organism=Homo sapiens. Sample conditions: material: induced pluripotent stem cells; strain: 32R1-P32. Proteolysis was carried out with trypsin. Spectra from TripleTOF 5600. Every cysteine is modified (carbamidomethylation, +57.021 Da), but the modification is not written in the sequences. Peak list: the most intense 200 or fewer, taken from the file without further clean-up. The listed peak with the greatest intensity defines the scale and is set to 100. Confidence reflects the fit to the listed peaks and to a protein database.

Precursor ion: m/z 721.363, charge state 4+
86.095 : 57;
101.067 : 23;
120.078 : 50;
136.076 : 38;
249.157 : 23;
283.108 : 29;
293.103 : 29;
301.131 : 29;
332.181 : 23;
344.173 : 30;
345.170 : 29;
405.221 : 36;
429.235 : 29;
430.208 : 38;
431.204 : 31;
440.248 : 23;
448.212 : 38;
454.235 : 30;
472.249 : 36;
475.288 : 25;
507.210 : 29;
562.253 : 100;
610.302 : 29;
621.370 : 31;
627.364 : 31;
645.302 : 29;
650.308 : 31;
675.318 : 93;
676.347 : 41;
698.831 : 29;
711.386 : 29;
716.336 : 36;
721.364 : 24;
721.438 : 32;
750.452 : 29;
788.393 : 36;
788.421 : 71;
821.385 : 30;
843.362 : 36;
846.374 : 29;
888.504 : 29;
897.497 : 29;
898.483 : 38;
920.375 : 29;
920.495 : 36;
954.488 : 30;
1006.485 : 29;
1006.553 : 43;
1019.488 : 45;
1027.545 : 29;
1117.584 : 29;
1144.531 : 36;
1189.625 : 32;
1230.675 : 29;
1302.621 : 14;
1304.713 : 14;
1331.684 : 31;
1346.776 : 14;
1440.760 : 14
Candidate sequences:
1. YLDDLNEGVYIQQTLETVLLNEDGK (0.90)
Mods: none
Calculated mass: 2881.4233 Da
Bond coverage: 9 of 24
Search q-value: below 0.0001
From protein: WASH complex subunit 5 (WASHC5, Q12768)
Protein positions: 112-136
Species: Homo sapiens
Labelled peaks: 86.095 [immonium L/I], 136.076 [immonium Y], 249.157 [a2+], 448.212 [y4+], 507.210 [b4+], 562.253 [y5+], 675.318 [y6+], 716.336 [b6-H2O+], 788.421 [y7+], 846.374 [b7-NH3+], 1019.488 [b9+], 1117.584 [y10+], 1230.675 [y11+], 1331.684 [y12+]